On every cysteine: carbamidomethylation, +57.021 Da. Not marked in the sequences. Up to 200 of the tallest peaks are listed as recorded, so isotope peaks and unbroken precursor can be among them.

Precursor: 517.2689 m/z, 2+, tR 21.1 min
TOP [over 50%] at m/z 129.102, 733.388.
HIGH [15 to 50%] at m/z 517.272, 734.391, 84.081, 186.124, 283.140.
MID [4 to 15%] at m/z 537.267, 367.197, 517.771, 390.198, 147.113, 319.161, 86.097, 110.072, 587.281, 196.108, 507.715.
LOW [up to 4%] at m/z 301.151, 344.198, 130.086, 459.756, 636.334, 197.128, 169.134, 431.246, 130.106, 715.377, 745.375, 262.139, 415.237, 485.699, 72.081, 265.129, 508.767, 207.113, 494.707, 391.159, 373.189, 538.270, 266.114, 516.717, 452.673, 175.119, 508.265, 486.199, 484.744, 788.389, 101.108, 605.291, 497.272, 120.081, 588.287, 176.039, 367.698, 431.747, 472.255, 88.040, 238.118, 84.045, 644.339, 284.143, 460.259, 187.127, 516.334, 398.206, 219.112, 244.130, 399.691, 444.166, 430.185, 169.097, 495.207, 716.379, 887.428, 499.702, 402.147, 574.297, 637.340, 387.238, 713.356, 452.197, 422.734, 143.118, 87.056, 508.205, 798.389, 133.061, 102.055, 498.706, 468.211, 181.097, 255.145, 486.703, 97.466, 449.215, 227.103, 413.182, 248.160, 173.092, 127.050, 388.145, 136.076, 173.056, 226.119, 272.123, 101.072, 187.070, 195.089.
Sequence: DGKPVFAGDK (prob. 0.99)
Mods: none | Chemical formula: C46H72N12O15 | Calculated mass: 1032.5240 Da | Mass error: -0.7 ppm | Explained intensity: 85% | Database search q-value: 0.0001 | Protein: Glutamine synthetase (glnA, A0A3G8M7X7)
Ion assignments:
- 72.08: imm(V)
- 84.08: imm(K-NH3)
- 88.04: a1+
- 101.11: imm(K)
- 120.08: imm(F)
- 129.10: y1-H2O+
- 130.09: y1-NH3+
- 130.11: y1-H2O+ M+1
- 147.11: y1+
- 169.13: int PV-CO
- 173.06: b2+
- 186.12: int GK
- 187.13: int GK M+1
- 197.13: int PV
- 219.11: int FA
- 244.13: y2-H2O+
- 262.14: y2+
- 283.14: b3-H2O+
- 284.14: b3-H2O+ M+1
- 301.15: b3+
- 319.16: y3+
- 344.20: int PVF
- 367.20: y7++
- 367.70: y7++ M+1
- 390.20: y4+
- 391.16: int FAGD
- 398.21: b4+
- 415.24: int PVFA
- 422.73: y8-NH3++
- 431.25: y8++
- 431.75: y8++ M+1
- 459.76: y9++
- 460.26: y9++ M+1
- 472.26: int PVFAG
- 497.27: b5+
- 508.27: p-H2O++
- 517.27: p++
- 517.77: p++ M+1
- 537.27: y5+
- 538.27: y5+ M+1
- 587.28: int PVFAGD
- 588.29: int PVFAGD M+1
- 636.33: y6+
- 637.34: y6+ M+1
- 644.34: b6+
- 715.38: b7+
- 716.38: b7+ M+1
- 733.39: y7+
- 734.39: y7+ M+1
- 887.43: b9+

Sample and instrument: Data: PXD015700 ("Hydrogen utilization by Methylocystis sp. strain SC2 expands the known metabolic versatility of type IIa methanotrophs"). Organism(s): Methylocystis hydrogenophila. Cell pellets lysed by sonication in 2% sodium deoxycholate with TCEP at 95 °C, alkylated with iodoacetamide, digested with LysC and trypsin, SDC removed with TFA, C18 desalted; label-free LC-MS/MS on Q Exactive. Sample conditions: strain: SC2; material: cells. Proteins were digested with trypsin. The instrument used was Q Exactive.